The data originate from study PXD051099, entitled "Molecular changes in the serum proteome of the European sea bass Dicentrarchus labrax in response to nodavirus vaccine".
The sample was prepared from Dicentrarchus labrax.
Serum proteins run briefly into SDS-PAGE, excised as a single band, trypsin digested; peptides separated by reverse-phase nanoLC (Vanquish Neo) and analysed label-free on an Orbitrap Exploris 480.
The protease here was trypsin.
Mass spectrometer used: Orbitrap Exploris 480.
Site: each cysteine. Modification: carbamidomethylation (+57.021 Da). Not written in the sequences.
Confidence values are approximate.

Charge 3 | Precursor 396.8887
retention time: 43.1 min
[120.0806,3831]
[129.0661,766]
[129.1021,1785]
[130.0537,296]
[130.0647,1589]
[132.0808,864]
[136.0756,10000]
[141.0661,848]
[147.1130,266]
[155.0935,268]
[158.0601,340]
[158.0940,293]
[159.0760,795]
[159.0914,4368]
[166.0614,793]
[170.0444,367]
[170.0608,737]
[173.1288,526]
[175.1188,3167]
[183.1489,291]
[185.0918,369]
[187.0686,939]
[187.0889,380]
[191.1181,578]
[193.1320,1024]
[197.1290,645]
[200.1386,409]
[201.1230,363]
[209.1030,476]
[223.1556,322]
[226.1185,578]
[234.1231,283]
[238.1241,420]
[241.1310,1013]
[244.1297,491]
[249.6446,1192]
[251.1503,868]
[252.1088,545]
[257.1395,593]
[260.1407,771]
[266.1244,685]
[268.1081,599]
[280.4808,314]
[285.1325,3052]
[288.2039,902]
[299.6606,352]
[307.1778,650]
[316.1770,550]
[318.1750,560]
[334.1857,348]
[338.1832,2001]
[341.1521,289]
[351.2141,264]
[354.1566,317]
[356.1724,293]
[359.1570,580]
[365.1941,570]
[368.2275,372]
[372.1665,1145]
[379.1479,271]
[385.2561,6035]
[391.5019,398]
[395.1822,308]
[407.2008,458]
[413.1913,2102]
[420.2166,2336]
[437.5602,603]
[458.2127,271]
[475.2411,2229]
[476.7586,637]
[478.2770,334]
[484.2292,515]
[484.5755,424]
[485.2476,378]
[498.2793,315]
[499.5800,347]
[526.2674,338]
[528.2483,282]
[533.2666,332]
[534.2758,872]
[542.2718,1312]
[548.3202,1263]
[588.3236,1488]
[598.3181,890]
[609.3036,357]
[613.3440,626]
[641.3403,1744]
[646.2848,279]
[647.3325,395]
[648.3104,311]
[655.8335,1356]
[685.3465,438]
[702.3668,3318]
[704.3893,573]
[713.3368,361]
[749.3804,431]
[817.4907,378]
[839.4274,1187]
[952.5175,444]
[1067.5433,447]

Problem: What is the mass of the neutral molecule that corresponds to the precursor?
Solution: Computed: 1187.644 Da. Method: (m/z − 1.00728) × 3.

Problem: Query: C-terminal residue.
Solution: Arginine [R].

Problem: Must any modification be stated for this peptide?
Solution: The answer is no.

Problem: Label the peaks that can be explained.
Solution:
175.1188  y1
288.2039  y2
385.2561  y3
193.1320  y3^2
548.3202  y4
817.4907  y7
372.1665  b3
485.2476  b4
542.2718  b5
641.3403  b6
158.0940  y1-NH3
368.2275  y3-NH3
354.1566  b3-H2O
234.1231  b4-H2O^2
613.3440  a6
136.0756  Imm-Y

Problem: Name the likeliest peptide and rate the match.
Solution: YAHIGVYPLR, 99%

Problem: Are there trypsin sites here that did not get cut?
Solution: No site was missed.

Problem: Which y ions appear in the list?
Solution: y1, y2, y3, y4 and y7.

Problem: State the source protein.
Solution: Vitamin K-dependent protein C (A0A8C4GQZ9), residues 319 to 328 (other genes whose proteins hold it: 1).